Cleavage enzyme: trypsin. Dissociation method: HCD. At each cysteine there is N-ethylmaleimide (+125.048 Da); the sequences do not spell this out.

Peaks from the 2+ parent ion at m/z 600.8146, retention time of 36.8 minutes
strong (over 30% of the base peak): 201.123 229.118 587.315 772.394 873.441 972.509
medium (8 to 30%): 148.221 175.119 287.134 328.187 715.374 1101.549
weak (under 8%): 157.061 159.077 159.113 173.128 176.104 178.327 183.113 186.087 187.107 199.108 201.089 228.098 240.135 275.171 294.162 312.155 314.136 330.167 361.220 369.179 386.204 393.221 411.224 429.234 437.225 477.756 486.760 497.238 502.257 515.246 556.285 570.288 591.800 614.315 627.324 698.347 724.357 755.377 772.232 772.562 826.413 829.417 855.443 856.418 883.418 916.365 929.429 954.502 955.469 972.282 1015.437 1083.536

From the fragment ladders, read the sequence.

At charge 2+, a precursor m/z of 600.8146 gives a neutral mass of 1199.615 Da.

With water plus a proton (19.018) as the starting point, the y ladder from the C-terminus reads:
y1 175.119: +156.101 = R
y3 361.220: +186.101 = a gap (could be S + V, in either order)
y5 587.315: +226.095 = a gap (could be E + P, in either order)
y6 715.374: +128.059 = Q
y7 772.394: +57.020 = G
y8 873.441: +101.047 = T
y9 972.509: +99.068 = V
y10 1101.549: +129.040 = E
From the last y ion to the intact peptide (MH+): 99.07 = V

b series from the N-terminal end, starting value H+ (1.007):
b2 229.118: +228.111 = a gap (could be D + L/I, or E + V, or M + P, in either order)
b3 328.187: +99.069 = V
b4 429.234: +101.047 = T
b6 614.315: +185.081 = a gap (could be A + N, or G + Q, in either order)

These singly charged ions give only part of the sequence: VEVTGQ{226.095}{186.101}R.

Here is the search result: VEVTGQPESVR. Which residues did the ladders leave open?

226.095 Da is PE, whose residues add up to 226.095.
186.101 Da is SV, whose residues add up to 186.100.
Its calculated mass is 1199.615 Da, and the precursor gives 1199.615.

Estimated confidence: 99%
What each peak is: {"y1": 175.119, "y3": 361.220, "y5": 587.315, "y5^2": 294.162, "y6": 715.374, "y7": 772.394, "y8": 873.441, "y8^2": 437.225, "y9": 972.509, "y9^2": 486.760, "y10": 1101.549, "b2": 229.118, "b3": 328.187, "b4": 429.234, "b6": 614.315, "y5-17": 570.288, "y6-17": 698.347, "y8-17": 856.418, "y9-18": 954.502, "y9-18^2": 477.756, "y10-18": 1083.536, "b4-18": 411.224, "a2": 201.123, "internal TG": 159.077, "internal SV-28": 159.113, "internal GQ": 186.087, "internal SV": 187.107, "internal TGQ": 287.134, "internal EVT-18": 312.155, "internal PES": 314.136, "internal EVT": 330.167, "internal VTGQ": 386.204}